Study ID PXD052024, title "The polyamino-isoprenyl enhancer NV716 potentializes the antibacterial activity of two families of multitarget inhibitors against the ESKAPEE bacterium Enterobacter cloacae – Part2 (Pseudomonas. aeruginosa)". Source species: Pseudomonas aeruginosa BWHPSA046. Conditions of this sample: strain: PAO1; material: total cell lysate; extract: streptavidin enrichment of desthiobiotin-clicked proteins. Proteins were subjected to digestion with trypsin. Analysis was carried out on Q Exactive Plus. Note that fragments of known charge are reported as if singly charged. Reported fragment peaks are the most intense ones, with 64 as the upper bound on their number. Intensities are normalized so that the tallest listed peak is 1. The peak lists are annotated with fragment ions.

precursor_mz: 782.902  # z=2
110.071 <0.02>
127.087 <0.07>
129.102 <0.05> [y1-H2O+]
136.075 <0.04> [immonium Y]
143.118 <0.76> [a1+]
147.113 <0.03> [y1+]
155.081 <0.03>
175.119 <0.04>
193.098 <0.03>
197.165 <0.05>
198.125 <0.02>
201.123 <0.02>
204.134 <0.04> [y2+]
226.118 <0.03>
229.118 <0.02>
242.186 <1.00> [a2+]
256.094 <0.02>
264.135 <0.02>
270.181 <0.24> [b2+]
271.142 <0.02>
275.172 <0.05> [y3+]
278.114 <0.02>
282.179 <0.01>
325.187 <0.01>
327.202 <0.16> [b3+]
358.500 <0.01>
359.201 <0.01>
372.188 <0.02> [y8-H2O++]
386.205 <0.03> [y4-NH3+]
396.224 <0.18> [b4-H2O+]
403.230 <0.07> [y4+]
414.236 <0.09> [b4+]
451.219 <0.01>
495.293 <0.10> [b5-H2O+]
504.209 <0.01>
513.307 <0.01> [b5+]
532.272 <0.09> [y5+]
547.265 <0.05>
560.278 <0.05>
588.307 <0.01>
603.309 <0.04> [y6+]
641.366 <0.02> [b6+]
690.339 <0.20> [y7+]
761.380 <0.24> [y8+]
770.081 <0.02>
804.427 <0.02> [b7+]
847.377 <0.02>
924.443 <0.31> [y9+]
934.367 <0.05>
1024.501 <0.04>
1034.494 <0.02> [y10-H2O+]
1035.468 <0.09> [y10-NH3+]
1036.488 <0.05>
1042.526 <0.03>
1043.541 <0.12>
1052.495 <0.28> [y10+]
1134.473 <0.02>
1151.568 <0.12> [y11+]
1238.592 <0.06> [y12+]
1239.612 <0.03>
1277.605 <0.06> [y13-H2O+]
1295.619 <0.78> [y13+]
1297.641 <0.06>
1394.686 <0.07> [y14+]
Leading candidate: [+57.0215]-LVGSVQYASAEQAGK
How sure: moderate
Lower-ranked matches: n/a